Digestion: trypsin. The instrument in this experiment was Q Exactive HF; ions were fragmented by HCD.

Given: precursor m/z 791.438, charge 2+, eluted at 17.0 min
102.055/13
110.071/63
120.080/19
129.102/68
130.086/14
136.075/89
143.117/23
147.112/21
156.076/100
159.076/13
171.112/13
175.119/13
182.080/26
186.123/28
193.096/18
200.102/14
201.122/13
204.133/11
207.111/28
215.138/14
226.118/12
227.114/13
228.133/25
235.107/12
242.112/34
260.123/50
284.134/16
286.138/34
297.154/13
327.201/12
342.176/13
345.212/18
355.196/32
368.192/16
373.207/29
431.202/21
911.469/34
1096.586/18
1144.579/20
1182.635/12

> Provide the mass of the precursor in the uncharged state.
Neutral mass = 2 × (m/z − 1.00728) = 1580.861 Da.

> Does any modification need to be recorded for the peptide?
The answer is no.

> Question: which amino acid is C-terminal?
H (histidine).

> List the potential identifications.
#1 TGTLIGKPQAAIFGAH - 99%

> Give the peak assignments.
156.076: y1
227.114: y2
284.134: y3
431.202: y4
911.469: y9
1096.586: y11
159.076: b2
260.123: b3
373.207: b4
242.112: b3-H2O
355.196: b4-H2O
345.212: a4
143.117: int IG-CO
171.112: int IG
186.123: int GK
200.102: int QA
215.138: int TL
226.118: int PQ
297.154: int PQA
368.192: int PQAA
110.071: immonium H
120.080: immonium F